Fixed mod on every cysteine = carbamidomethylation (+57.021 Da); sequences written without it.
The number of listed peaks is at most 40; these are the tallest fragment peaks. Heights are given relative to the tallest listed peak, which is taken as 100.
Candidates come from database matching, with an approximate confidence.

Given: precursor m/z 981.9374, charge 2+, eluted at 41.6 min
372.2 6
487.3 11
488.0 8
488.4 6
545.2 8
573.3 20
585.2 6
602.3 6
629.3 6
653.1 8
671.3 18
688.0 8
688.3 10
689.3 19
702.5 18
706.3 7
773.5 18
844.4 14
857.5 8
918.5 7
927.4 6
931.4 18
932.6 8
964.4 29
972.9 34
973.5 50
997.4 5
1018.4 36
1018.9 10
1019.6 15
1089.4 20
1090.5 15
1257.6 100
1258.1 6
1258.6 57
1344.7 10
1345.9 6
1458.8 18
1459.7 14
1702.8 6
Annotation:
| m/z | ion |
|---|---|
| 573.3 | y(7) |
| 702.5 | y(8) |
| 773.5 | y(9) |
| 844.4 | y(10) |
| 931.4 | y(11) |
| 1018.4 | y(12) |
| 1089.4 | y(13) |
| 1257.6 | y(15) |
| 629.3 | y(15) 2+ |
| 1344.7 | y(16) |
| 1458.8 | y(18) |
| 706.3 | b(8) |
| 487.3 | b(5)-H2O |
| 545.2 | b(6)-NH3 |
| 602.3 | b(7)-NH3 |
| 688.3 | b(8)-H2O |
| 689.3 | b(8)-NH3 |
| 857.5 | b(10)-NH3 |
| 927.4 | b(11)-H2O |
| 1702.8 | b(21)-NH3 |
| 972.9 | parent-H2O 2+ |
| 932.6 | y(11) iso1 |
| 1090.5 | y(13) iso1 |
| 1345.9 | y(16) iso1 |
| 1459.7 | y(18) iso1 |
Putative IDs: {"QFGGDGGSPAASSAAEGSGGAPK": "almost certain"}
PTMs: none | Calculated mass: 1961.8715 Da | Error: -5.7 ppm | Intensity explained: 64% | Cleavages seen: 10 of 22 | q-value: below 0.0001 | Organism: Prymnesium parvum | Residues whose order the peaks leave open: Q1-D5, P9-A10, G17-K23

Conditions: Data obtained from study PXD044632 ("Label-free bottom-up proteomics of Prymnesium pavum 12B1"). The sample analysed here came from Prymnesium parvum. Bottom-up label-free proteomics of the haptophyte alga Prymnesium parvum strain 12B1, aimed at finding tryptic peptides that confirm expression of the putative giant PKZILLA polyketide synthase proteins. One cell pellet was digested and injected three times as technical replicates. Peptides were generated by digestion with trypsin. Mass spectrometer Orbitrap Fusion, fragmentation CID. Fragment tolerance: 0.5 m/z.